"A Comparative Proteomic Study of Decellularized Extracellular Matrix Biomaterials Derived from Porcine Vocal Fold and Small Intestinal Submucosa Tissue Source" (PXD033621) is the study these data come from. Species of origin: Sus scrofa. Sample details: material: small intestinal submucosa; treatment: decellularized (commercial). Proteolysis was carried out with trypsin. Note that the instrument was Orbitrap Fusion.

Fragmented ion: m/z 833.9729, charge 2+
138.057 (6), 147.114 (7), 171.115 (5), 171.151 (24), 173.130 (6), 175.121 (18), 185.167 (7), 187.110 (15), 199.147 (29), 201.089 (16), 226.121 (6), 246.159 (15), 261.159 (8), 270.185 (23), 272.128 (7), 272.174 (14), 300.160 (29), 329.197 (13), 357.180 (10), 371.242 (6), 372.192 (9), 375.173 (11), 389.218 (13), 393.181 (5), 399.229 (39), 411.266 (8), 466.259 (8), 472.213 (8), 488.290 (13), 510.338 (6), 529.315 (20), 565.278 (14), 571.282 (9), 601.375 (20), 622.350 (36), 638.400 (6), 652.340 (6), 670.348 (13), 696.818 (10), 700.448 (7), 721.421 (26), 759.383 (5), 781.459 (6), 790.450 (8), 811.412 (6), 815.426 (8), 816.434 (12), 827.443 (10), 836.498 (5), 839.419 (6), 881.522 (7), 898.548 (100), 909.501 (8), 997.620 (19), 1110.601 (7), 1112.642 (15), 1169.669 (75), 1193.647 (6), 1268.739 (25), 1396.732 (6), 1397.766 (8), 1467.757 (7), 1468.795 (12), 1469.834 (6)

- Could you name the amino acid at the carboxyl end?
  Lysine [K].

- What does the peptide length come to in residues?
  Its length is 16 residues.

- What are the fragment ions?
  898.548 → y8
1169.669 → y11
399.229 → b4
199.147 → b2
300.160 → internal-VAE
1268.739 → y12
171.151 → a2
270.185 → b3
601.375 → y5
997.620 → y9
201.089 → internal-AE
1112.642 → y10
670.348 → b7
389.218 → y3
488.290 → y4
357.180 → internal-AEVG
372.192 → y3-NH3
411.266 → internal-PTVL
261.159 → y2
1397.766 → y13
881.522 → y8-NH3
147.114 → y1
700.448 → y6
272.128 → internal-VGD
510.338 → internal-PTVLV
638.400 → internal-PTVLVQ
652.340 → b7-H2O
171.115 → internal-VA

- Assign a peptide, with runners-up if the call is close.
  VVAEVGDVPTVLVQNK
Probability correct: 0.99

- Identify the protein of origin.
  Ras-related protein Rab-23 (F1RZV2), residues 107 to 122 (not unique: other genes encoding it, 2).

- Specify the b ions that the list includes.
  b2, b3, b4 and b7.

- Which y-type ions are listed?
  y1, y2, y3, y4, y5, y6, y8, y9, y10, y11, y12 and y13.

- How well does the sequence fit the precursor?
  m/z calculated: 833.9723. Resulting error: +0.7 ppm.